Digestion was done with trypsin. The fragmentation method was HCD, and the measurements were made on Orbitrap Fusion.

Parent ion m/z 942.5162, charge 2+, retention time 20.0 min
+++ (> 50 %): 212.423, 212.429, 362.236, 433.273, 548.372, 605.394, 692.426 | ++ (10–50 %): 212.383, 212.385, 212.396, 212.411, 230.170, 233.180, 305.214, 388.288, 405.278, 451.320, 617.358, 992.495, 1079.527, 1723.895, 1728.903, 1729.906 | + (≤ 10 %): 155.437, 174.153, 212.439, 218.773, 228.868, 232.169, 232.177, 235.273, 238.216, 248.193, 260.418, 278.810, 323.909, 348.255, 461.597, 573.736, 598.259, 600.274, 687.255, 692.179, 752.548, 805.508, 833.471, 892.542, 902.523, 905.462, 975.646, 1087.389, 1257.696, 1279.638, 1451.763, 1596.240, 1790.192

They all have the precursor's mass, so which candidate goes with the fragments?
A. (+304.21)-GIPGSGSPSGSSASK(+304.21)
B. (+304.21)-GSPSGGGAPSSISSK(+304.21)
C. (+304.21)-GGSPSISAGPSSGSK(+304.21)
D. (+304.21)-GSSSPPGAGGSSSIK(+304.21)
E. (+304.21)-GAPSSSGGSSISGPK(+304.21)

E, peptide (+304.21)-GAPSSSGGSSISGPK(+304.21). Ion types: b and y; matched: 2 for A, 2 for B, 2 for C, 2 for D and 14 for E.

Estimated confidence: 0.99
Fragment assignments: b1+ at 362.236 | b2+ at 433.273 | y2+ at 548.372 | y4+ at 692.426 | y3+ at 605.394 | a2+ at 405.278 | intact tag at 305.214 | y1+ at 451.320 | b4+ at 617.358 | b10+ at 1079.527 | b9+ at 992.495 | y13+ at 1451.763 | b8+ at 905.462 | y5+ at 805.508 | b12+ at 1279.638 | y6+ at 892.542